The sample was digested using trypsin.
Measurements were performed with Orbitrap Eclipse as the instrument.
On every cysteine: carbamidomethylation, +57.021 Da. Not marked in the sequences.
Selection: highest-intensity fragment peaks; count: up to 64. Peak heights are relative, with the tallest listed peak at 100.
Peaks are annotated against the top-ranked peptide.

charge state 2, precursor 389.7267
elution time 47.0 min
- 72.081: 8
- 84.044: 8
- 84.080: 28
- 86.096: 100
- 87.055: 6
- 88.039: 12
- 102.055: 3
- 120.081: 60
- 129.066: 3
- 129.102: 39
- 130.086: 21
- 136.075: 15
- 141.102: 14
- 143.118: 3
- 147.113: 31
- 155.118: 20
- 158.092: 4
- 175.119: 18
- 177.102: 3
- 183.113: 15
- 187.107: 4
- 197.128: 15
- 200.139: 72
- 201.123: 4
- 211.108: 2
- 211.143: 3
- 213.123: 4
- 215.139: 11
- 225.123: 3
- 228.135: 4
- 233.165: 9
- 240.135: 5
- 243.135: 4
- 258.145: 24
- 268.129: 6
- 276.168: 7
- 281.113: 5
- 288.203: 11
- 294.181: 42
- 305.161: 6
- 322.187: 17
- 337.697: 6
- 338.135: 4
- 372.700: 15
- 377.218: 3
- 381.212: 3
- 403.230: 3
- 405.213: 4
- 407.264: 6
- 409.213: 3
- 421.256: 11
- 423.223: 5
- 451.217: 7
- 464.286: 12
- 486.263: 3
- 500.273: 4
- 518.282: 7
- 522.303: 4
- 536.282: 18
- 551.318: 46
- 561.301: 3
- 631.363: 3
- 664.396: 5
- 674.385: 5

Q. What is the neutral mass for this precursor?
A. 777.439 Da [(m/z − 1.00728) × 2].

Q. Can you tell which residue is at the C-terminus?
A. K, that is, lysine.

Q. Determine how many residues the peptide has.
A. It contains 7 residues.

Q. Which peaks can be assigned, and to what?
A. 84.08 -> K-NH3 immonium, 86.10 -> L/I immonium, 87.06 -> a1, 120.08 -> F immonium, 129.10 -> y1-H2O, 130.09 -> y1-NH3, 147.11 -> y1, 183.11 -> internal-IS-H2O, 200.14 -> a2, 201.12 -> internal-IS, 211.11 -> b2-NH3, 228.14 -> b2, 240.14 -> internal-ISG-H2O, 258.15 -> internal-ISG, 276.17 -> y2-H2O, 294.18 -> y2, 381.21 -> precursor-NH3++, 405.21 -> internal-SGLF, 407.26 -> y3, 464.29 -> y4, 551.32 -> y5, 664.40 -> y6

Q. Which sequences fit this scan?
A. NISGLFK - 0.99

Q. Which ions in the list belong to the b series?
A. b2.